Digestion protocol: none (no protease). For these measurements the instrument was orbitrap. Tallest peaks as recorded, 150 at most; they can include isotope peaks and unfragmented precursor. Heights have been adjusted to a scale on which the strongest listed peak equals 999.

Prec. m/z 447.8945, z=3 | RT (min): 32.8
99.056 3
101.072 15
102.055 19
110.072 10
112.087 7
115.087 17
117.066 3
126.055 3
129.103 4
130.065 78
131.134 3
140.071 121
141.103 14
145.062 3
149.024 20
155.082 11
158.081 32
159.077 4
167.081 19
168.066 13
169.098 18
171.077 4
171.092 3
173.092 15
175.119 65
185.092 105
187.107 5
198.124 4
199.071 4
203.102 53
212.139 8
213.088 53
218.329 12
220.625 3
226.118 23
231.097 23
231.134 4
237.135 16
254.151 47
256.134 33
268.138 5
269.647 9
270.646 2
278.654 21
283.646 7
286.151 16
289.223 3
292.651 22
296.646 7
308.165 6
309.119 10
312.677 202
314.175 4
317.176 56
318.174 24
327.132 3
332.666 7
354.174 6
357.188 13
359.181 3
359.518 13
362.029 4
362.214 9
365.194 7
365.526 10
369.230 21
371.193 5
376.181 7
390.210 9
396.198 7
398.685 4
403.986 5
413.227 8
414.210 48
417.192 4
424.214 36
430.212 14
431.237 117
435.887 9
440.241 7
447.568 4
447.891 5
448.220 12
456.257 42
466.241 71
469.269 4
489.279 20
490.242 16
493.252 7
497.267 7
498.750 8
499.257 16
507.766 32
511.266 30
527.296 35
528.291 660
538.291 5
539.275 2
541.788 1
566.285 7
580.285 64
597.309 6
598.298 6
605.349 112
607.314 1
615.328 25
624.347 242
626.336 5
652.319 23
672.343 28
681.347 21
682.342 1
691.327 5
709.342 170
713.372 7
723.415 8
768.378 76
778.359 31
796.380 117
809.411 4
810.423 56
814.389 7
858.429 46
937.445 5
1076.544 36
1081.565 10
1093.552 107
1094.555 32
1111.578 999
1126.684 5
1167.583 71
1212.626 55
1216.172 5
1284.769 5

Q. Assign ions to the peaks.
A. 1111.578 = y9 | 528.291 = y4 | 709.342 = b6-H2O | 431.237 = y3 | 796.380 = b7-H2O | 185.092 = internal SP | 466.241 = b4-H2O | 175.119 = y1 | 1212.626 = y10 | 203.102 = a2 | 213.088 = b2-H2O | 414.210 = y3-NH3 | 858.429 = y7 | 256.134 = y4-NH3 2+ | 507.766 = y8 2+ | 511.266 = y4-NH3 | 672.343 = y6 | 615.328 = y5 | 231.097 = b2 | 652.319 = b5-H2O | 226.118 = internal PQ | 681.347 = internal PRWGSP | 102.055 = a1 | 167.081 = internal SP-H2O | 286.151 = y2-NH3 | 499.257 = y8-NH3 2+ | 101.072 = immonium Q | 413.227 = y3-H2O | 112.087 = immonium R-NH3 | 440.241 = internal PRW | 497.267 = internal PRWG | 814.389 = b7 | 308.165 = y5 2+ | 598.298 = y5-NH3 | 597.309 = y5-H2O | 447.891 = p 3+ | 198.124 = internal PQ-CO | 145.062 = internal GS | 117.066 = internal GS-CO

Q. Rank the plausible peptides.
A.
* ETPRWGSPQQR (99%)

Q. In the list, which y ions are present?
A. y1, y3, y4, y5, y6, y7, y8, y9 and y10.

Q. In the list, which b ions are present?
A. b2 and b7.

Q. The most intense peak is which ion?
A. The peak at m/z 1111.578 is y9: the last 9 residues (PRWGSPQQR), charge 1+.